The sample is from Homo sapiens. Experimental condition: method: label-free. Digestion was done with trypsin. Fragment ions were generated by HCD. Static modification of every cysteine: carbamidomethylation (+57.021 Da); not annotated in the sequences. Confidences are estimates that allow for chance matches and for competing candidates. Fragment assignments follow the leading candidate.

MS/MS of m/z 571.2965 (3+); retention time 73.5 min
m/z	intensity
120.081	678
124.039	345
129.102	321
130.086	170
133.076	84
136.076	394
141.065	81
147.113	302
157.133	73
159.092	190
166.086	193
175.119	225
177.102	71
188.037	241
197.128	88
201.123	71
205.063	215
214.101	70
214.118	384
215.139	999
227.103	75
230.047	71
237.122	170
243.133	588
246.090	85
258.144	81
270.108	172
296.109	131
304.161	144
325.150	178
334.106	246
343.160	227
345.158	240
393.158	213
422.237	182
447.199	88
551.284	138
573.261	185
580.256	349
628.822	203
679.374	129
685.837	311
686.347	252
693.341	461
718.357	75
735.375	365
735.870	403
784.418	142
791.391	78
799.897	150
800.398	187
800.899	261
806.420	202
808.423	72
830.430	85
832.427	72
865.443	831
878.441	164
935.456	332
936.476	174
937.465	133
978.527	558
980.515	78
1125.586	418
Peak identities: 147.113: y1+, 422.237: y3+, 551.284: y4+, 679.374: y5+, 808.423: y6+, 865.443: y7+, 978.527: y8+, 1125.586: y9+, 628.822: y10++, 685.837: y11++, 735.375: y12++, 799.897: y13++, 243.133: b2+, 129.102: y1-H2O+, 130.086: y1-NH3+, 258.144: y2-NH3+, 791.391: y6-NH3+, 215.139: a2+, 214.118: VN internal, 246.090: NM internal, 325.150: EVN-H2O internal, 343.160: EVN internal, 345.158: VNM internal, 393.158: NMF internal, 120.081: imm F, 735.870: y12++ 13C, 800.398: y13++ 13C, 800.899: y13++ 13C2
Likeliest peptide: IEVNMFIGEKEFQK (99%)
PTMs: none
Molecular formula: C78H122N18O23S
Theoretical neutral mass: 1710.8651 Da
Mass error: +1.5 ppm
Protein: Dimethyladenosine transferase 2, mitochondrial (TFB2M, Q9H5Q4)
Protein positions: 223-236
Organism: Homo sapiens